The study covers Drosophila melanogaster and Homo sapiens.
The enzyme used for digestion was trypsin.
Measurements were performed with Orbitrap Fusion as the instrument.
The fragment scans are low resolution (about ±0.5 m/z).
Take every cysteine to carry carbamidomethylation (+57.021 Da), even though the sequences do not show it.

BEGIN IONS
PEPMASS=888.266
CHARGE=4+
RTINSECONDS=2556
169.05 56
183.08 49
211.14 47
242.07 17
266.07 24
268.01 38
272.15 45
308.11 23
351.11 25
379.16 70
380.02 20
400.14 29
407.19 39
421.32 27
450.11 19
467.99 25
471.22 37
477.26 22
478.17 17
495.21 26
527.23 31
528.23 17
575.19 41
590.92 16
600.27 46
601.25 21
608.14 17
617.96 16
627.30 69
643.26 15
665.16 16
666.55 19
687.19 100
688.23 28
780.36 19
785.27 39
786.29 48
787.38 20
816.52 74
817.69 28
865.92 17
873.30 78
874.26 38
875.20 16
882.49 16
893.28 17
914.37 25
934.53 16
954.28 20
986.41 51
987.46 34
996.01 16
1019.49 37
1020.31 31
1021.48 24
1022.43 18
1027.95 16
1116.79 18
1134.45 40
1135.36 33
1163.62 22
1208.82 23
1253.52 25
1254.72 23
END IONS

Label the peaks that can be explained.
183.08 (b2-H2O) | 272.15 (y2) | 351.11 (b4-H2O) | 400.14 (y3) | 471.22 (y4) | 527.23 (b6) | 600.27 (y5) | 601.25 (y5 isotope) | 627.30 (y12++) | 687.19 (y6) | 688.23 (y6 isotope) | 780.36 (b9) | 786.29 (y7) | 787.38 (y7 isotope) | 816.52 (y16++) | 865.92 (y17++) | 873.30 (y8) | 874.26 (y8 isotope) | 893.28 (b10) | 914.37 (y18++) | 986.41 (y9) | 987.46 (y9 isotope) | 1019.49 (y20++) | 1134.45 (b12) | 1135.36 (b12 isotope) | 1208.82 (y24++) | 1253.52 (y12) | 1254.72 (y12 isotope)

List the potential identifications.
1. ISPASAPGVIQIPAPIPLPVPAPIPAVLSVSEAQPR - 99%

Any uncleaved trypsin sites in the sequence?
Zero missed sites.

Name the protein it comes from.
SD01194p (Q058R5, Drosophila melanogaster), residues 209 to 244; the same sequence is also encoded elsewhere (other genes: 1).

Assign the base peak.
Peak m/z 687.19 -> y6: the last 6 residues (SEAQPR), charge 1+.